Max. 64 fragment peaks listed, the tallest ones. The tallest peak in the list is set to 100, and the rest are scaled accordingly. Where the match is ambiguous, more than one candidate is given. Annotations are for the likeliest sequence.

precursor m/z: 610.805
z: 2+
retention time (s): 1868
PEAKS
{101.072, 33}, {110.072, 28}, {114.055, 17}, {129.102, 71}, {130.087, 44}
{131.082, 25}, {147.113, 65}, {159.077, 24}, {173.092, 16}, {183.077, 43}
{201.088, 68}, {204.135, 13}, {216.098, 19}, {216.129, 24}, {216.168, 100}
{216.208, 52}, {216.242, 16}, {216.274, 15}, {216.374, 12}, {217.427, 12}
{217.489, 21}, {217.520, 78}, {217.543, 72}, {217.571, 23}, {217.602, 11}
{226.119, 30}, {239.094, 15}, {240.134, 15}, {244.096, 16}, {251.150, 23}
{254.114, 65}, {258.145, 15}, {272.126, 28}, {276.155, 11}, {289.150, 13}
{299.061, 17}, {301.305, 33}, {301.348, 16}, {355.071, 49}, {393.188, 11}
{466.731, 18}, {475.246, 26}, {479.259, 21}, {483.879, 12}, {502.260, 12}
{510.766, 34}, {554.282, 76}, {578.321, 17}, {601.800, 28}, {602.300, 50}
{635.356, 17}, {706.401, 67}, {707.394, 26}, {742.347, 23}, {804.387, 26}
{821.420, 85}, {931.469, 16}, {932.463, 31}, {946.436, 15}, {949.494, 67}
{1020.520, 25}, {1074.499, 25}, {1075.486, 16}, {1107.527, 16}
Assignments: 101.072 is Imm-Q; 114.055 is b1; 129.102 is y1-H2O; 130.087 is y1-NH3; 131.082 is int SA-CO; 147.113 is y1; 159.077 is int SA; 173.092 is a2; 183.077 is b2-H2O; 201.088 is b2; 254.114 is b3-H2O; 258.145 is y2-NH3; 272.126 is b3; 466.731 is y8-NH3^2; 475.246 is y8^2; 479.259 is y4; 510.766 is y9^2; 554.282 is y10^2; 601.800 is precursor-H2O^2; 602.300 is precursor-NH3^2; 635.356 is y5; 706.401 is y6; 742.347 is b7; 821.420 is y7; 931.469 is y8-H2O; 932.463 is y8-NH3; 946.436 is b9; 949.494 is y8; 1020.520 is y9; 1074.499 is b10
Best match: (ac)-ASAQDARFGQK
ID confidence: 0.99
Mods: acetylation on the N-terminus | Chemical formula: C51H81N17O18 | Theoretical neutral mass: 1219.5945 Da | Matched intensity: 57% | Bond coverage: 9 of 10 | Stretches of unproven order: F8-G9

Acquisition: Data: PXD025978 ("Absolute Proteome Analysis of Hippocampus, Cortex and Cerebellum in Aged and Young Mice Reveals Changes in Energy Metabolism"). Source species: Mus musculus. Sample conditions: strain: C57BL/10J; extract: SDS lysate, MED FASP LysC and trypsin digest. The sample was digested using trypsin. Spectra from Q Exactive HF, fragmentation method HCD.